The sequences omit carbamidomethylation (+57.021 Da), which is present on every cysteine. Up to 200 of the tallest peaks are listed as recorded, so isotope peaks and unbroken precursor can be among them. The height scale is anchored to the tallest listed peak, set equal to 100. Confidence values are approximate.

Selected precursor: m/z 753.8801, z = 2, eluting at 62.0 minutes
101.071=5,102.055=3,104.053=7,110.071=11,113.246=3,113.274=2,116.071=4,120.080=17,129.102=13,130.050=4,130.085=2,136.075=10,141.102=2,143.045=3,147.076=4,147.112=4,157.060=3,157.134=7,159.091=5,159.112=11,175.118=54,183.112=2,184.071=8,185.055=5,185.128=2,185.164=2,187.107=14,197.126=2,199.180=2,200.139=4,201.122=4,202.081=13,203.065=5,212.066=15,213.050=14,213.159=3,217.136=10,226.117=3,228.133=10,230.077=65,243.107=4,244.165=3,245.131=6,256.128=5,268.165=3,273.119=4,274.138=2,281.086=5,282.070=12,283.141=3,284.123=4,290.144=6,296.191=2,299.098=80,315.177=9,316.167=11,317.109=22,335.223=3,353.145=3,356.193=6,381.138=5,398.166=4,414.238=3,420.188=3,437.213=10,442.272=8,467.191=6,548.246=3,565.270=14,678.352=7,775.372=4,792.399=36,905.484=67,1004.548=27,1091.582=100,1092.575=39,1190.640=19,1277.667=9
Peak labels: 175.118 [y1], 290.144 [y2], 437.213 [y3], 565.270 [y4], 678.352 [y5], 792.399 [y6], 905.484 [y7], 1004.548 [y8], 1091.582 [y9], 1190.640 [y10], 1277.667 [y11], 230.077 [b2], 317.109 [b3], 273.119 [y2-17], 420.188 [y3-17], 548.246 [y4-17], 775.372 [y6-17], 212.066 [b2-18], 213.050 [b2-17], 299.098 [b3-18], 398.166 [b4-18], 202.081 [a2], 159.112 [internal SV-28], 185.055 [internal DS-18], 185.164 [internal VL-28], 187.107 [internal SV], 200.139 [internal LN-28], 203.065 [internal DS], 213.159 [internal VL], 228.133 [internal LN], 256.128 [internal SVS-18], 274.138 [internal SVS], 356.193 [internal NIQ], 101.071 [imm Q], 120.080 [imm F]
Call: NDSVSVLNIQFDR (prob. 0.99)
Mods: none | Molecular formula: C64H103N19O23 | Calculated monoisotopic mass: 1505.7474 Da | Mass error: -1.2 ppm | Share of listed intensity explained: 73% | Cleavages seen: 11 of 12 | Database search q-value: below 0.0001 | From protein: Flagellar M-ring protein FliF (HMPREF9195_02248, A0AA87TE27) | Position in protein: 440-452 | Observed mass: 1505.746 Da | Residues the ladder does not order: N1-D2

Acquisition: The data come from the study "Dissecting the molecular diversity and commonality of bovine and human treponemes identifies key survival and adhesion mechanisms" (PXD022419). Experimental condition: material: cell pellet. The peptides result from digestion with trypsin. Spectra were acquired on Q Exactive.